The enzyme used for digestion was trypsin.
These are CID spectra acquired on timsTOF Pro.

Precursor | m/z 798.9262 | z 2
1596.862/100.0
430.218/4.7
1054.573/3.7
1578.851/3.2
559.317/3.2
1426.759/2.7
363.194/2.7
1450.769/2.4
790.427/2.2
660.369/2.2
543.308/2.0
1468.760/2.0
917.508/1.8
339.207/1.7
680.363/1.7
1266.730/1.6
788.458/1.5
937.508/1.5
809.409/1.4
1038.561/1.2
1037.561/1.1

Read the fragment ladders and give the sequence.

The 2+ precursor ion, m/z 798.9262, has neutral mass 1595.838 Da.

y series read C-terminus first; origin at water plus a proton (19.018):
y(n) 363.194: +344.176 = unidentified residues
y(n) 559.317: +196.123 = possibly P + V (order not shown)
y(n) 660.369: +101.052 = T
y(n) 788.458: +128.089 = K
y(n) 917.508: +129.050 = E
y(n) 1054.573: +137.065 = H
y(n) 1266.730: +212.157 = possibly L/I + V (order not shown)
y(n) 1426.759: +160.029 = C(+57.02)
Gap between the last y ion and the whole peptide (MH+): 170.09 = L/I with the terminal +57.02

b-ion ladder, read starting at the N-terminus, from a single proton (1.007):
b(n) 430.218: +429.211 = unidentified residues
b(n) 543.308: +113.090 = L/I
b(n) 680.363: +137.055 = H
b(n) 809.409: +129.046 = E
b(n) 937.508: +128.099 = K
b(n) 1038.561: +101.053 = T
b(n) 1450.769: +412.208 = unidentified residues
Last b ion to MH+ minus water: 128.07 = K

b 430.218 plus y 1266.730 differs from the neutral mass plus two protons by 99.10 = V
b 1450.769 plus y 363.194 differs from the neutral mass plus two protons by 216.11 = unidentified residues

Combined: [+57.0215]-LC[+57.0215]VLHEKT[196.123 Da][216.11 Da]K. These steps give only the mass of each gap. Read L as L or I.

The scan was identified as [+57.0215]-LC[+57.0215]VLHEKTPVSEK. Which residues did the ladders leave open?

196.123: PV, 196.121 by calculation
216.11: SE, 216.075 by calculation
The peptide's calculated mass is 1595.834 Da.

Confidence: 90%
Peak identities: 363.194 -> y3, 430.218 -> b3, 543.308 -> b4, 559.317 -> y5, 660.369 -> y6, 680.363 -> b5, 788.458 -> y7, 790.427 -> precursor-NH3^2, 809.409 -> b6, 917.508 -> y8, 937.508 -> b7, 1037.561 -> y9-NH3, 1038.561 -> b8, 1054.573 -> y9, 1266.730 -> y11, 1426.759 -> y12, 1450.769 -> b12, 1596.862 -> precursor